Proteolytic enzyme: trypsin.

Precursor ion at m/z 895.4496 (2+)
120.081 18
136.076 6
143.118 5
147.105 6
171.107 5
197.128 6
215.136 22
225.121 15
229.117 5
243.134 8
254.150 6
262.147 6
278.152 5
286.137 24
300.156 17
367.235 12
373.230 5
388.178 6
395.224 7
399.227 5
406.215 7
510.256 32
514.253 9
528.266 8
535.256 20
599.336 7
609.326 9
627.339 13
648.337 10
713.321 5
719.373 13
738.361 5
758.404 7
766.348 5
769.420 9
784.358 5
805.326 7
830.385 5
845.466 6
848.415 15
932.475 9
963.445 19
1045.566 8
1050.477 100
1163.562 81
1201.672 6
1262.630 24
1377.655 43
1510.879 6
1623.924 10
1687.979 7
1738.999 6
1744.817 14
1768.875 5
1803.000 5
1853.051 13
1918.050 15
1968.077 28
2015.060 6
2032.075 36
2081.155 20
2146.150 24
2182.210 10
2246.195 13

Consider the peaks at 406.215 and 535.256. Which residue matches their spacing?
The spacing of 129.041 matches glutamate (E), whose residue mass is 129.043.

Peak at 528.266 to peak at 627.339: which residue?
The separation is 99.073, consistent with valine (V) at residue mass 99.068.

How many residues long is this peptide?
It has 16 residues.

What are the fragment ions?
1050.477 y(9)+; 1163.562 y(10)+; 1377.655 y(12)+; 510.256 b(5)-H2O+; 1262.630 y(11)+; 215.136 a(2)+; 535.256 y(4)+; 963.445 y(8)+; 300.156 b(3)+; 848.415 y(7)+; 225.121 b(2)-H2O+; 627.339 b(6)+; 719.373 y(6)+; 648.337 y(5)+; 609.326 b(6)-H2O+; 528.266 b(5)+; 243.134 b(2)+; 395.224 b(4)-H2O+; 406.215 y(3)+; 599.336 a(6)+; 399.227 LGLD internal; 278.152 y(2)+; 229.117 LD internal

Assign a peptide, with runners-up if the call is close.
1. ELGLDVISDEAIEQMK - 99%

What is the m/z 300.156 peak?
Ion: b(3)+. m/z: 300.156. Corresponds to the first 3 residues (ELG), charge 1+.